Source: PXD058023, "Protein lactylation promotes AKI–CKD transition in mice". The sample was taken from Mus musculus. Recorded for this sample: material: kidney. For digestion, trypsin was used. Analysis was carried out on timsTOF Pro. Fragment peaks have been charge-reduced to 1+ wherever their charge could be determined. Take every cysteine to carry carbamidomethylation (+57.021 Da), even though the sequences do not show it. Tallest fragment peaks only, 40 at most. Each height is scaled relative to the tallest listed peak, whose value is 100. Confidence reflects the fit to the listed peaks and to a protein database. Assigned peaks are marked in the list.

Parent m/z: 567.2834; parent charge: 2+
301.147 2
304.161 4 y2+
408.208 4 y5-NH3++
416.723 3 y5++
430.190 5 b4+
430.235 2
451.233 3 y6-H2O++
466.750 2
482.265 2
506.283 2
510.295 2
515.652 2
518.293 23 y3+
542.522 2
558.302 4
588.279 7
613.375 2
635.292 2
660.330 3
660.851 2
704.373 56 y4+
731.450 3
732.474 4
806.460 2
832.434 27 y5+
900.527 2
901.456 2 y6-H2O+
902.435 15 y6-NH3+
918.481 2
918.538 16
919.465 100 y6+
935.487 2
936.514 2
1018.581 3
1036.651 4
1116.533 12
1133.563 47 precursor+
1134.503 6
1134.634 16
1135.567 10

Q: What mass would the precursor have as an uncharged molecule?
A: 1132.552 Da, calculated as (m/z − 1.00728) × 2.

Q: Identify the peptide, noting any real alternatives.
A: DVSQWK[hydroxyisobutyryl]ER
Posterior probability: 90%